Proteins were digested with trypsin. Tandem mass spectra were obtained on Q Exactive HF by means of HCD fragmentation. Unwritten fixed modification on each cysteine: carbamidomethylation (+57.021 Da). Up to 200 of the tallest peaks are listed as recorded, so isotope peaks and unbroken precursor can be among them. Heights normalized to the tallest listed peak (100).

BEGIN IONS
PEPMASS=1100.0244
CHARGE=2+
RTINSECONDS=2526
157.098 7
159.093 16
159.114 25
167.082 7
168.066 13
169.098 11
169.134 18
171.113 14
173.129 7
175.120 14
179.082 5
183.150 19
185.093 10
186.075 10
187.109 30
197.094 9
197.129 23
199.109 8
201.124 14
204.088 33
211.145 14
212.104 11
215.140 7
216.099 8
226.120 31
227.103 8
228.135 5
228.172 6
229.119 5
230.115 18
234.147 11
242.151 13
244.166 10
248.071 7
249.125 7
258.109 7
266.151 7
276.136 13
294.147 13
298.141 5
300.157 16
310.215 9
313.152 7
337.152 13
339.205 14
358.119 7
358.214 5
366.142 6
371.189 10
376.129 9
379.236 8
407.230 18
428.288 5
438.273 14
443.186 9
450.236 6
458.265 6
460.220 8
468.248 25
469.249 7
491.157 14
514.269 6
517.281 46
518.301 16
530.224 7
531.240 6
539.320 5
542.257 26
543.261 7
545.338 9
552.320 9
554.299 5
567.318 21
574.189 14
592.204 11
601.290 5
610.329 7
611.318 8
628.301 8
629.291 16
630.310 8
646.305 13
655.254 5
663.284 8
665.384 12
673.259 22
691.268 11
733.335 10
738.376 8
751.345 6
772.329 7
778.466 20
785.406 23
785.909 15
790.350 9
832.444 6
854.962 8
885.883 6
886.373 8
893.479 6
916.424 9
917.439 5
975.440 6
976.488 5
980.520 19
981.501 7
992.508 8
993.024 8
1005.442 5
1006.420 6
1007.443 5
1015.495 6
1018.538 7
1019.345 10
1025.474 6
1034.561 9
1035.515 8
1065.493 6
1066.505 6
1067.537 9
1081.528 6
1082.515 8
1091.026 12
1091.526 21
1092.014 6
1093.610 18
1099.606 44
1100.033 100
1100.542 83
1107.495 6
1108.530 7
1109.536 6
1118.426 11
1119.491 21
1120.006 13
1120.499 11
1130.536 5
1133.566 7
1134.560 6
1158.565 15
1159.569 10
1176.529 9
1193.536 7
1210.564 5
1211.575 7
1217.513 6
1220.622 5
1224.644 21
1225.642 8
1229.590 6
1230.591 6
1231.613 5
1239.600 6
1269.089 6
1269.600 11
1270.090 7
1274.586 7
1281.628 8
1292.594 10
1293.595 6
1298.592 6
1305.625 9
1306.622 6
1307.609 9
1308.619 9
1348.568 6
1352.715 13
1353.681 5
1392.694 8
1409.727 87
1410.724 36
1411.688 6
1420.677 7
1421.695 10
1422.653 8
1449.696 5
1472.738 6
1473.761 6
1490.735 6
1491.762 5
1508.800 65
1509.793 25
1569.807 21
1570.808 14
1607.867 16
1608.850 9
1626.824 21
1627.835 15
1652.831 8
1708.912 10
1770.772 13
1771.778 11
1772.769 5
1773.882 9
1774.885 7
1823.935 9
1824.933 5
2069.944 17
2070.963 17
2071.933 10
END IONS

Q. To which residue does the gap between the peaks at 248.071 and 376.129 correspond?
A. The residue mass of glutamine (Q) is 128.059, which matches the gap of 128.058.

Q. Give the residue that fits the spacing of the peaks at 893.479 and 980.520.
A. The gap is 87.041, which matches serine (S), residue mass 87.032.

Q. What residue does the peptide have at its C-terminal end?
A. K, lysine.

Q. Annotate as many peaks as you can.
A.
518.301	y4
665.384	y5
778.466	y6
893.479	y7
980.520	y8
1093.610	y9
1224.644	y10
1352.715	y11
1409.727	y12
1508.800	y13
1607.867	y14
1708.912	y15
854.962	y15++
1823.935	y16
976.488	y17++
248.071	b2
376.129	b3
491.157	b4
592.204	b5
691.268	b6
790.350	b7
975.440	b9
1392.694	y12-NH3
1491.762	y13-NH3
358.119	b3-H2O
574.189	b5-H2O
673.259	b6-H2O
772.329	b7-H2O
663.284	a6
1091.026	p-H2O++
1091.526	p-NH3++
1100.033	p++
1100.542	p++ 13C
1225.642	y10 13C
1410.724	y12 13C
1509.793	y13 13C
1824.933	y16 13C

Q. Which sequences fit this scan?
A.
- CSQDTVVGQMLSDLFTNRK (confidence 0.90)

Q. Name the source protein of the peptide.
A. Carboxylic ester hydrolase (LOC100050685, A0A9L0SFT5), residues 88 to 106.

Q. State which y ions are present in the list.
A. y4, y5, y6, y7, y8, y9, y10, y11, y12, y13, y14, y15, y16 and y17.